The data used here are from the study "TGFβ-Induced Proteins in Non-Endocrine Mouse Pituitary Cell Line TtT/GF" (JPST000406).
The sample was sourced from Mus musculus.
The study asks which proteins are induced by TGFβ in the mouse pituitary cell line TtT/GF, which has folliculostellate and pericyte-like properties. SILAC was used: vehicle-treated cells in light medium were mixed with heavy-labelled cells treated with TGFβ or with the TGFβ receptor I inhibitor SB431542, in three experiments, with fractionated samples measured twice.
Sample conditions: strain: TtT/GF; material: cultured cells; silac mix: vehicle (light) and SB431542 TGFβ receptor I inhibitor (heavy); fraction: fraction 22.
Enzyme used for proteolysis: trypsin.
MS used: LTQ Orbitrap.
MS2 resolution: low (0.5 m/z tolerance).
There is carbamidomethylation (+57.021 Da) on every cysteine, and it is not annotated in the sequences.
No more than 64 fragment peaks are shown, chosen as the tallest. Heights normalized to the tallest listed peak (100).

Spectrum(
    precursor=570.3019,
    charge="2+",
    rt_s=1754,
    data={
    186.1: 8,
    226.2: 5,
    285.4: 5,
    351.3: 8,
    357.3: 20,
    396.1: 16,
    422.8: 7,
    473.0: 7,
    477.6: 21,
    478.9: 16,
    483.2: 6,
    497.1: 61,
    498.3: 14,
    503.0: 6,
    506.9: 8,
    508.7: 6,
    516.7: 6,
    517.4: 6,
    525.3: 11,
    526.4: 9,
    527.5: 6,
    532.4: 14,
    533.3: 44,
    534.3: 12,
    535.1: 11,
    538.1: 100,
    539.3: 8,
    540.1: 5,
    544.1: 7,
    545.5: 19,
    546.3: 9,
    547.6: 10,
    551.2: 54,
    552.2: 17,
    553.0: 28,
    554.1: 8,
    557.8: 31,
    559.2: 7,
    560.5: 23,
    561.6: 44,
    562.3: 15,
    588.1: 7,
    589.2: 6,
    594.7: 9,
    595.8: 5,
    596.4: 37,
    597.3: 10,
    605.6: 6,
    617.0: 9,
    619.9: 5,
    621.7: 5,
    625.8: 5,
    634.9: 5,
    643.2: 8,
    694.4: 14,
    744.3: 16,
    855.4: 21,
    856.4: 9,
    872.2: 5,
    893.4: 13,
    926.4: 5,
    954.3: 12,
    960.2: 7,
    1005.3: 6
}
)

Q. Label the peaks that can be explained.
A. 396.1 [y4] | 497.1 [y5] | 596.4 [y6] | 855.4 [y8] | 954.3 [y9] | 186.1 [b2] | 544.1 [b5] | 643.2 [b6] | 744.3 [b7] | 561.6 [prec-H2O^2] | 597.3 [y6 iso1] | 856.4 [y8 iso1]

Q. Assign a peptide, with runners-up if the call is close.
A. GQVCVVTGASR[Label:13C(6)]
Certainty: near certain, 99%
Next best: none in contention

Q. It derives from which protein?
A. Dehydrogenase/reductase SDR family member 1 (Dhrs1, Q99L04), residues 7 to 17.